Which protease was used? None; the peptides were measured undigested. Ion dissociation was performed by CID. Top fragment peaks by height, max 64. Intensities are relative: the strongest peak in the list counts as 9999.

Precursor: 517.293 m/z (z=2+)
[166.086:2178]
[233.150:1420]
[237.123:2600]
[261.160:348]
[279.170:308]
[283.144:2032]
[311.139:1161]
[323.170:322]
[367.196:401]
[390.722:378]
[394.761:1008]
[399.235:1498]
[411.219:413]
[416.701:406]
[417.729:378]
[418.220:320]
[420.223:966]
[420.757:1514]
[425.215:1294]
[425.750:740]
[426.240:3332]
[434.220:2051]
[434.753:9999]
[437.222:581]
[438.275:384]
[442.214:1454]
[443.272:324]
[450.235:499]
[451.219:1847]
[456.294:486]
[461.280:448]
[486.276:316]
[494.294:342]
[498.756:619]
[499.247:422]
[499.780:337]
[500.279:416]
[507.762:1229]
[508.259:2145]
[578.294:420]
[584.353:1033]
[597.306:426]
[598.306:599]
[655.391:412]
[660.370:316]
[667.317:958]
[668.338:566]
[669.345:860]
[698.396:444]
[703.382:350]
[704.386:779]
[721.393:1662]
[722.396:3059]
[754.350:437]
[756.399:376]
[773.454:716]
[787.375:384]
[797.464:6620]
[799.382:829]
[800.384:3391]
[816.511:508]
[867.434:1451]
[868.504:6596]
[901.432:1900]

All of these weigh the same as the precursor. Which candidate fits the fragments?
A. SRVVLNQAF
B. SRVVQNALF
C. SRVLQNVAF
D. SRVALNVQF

SRVLQNVAF, listed as C. b and y ions that find a matching peak: 6 for A, 4 for B, 11 for C and 3 for D.

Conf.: confident, 99%
Fragment ions:
166.086 y1+
237.123 y2+
390.722 b7-NH3++
399.235 b7++
425.750 b8-H2O++
426.240 b8-NH3++
434.753 b8++
450.235 y4+
456.294 b4+
578.294 y5+
584.353 b5+
698.396 b6+
797.464 b7+
868.504 b8+
Probable second peptide in the scan: YFKSAAMTL (2+), giving y2+ 233.150, b2+ 311.139, b5+ 597.306, b6+ 668.338, y7+ 721.393, b7+ 799.382